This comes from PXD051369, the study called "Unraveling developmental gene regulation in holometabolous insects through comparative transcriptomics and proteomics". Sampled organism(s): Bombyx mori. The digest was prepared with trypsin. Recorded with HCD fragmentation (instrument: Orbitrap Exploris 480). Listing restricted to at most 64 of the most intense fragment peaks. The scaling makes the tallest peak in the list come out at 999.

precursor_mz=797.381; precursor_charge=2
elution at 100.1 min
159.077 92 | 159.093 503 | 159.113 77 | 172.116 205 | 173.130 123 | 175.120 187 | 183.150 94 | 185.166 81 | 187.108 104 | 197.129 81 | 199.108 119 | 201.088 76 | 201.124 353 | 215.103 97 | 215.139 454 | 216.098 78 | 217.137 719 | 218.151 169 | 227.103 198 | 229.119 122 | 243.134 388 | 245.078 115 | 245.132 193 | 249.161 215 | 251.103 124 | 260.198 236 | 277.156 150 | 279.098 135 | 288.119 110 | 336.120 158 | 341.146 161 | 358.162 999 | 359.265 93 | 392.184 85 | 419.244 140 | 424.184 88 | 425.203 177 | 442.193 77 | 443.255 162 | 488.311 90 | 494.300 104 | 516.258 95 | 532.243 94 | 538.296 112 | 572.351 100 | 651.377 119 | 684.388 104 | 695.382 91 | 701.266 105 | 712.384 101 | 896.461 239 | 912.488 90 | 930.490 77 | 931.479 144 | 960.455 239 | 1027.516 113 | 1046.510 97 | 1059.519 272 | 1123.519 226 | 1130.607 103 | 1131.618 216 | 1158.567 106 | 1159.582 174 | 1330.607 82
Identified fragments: 218.151 y2+, 494.300 y4+, 960.455 y8+, 1123.519 y9+, 243.134 b2+, 358.162 b3+, 201.124 y2-NH3+, 896.461 y8-CH4SO+, 1059.519 y9-CH4SO+, 215.139 a2+, 392.184 internal DIY
Peptide: LEDIYGFM(+15.99)DYLAK - near certain, 99%
Molecular formula: C74H108N14O23S | Calculated mass: 1592.7432 Da | Matched intensity: 32% | Bond coverage: 6 of 12 | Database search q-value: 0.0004 | Protein: Molting fluid carboxypeptidase A (MF-CPA, Q60F93) | Residues: 190-202 | Protein's organism: Bombyx mori | Observed mass: 1592.747 Da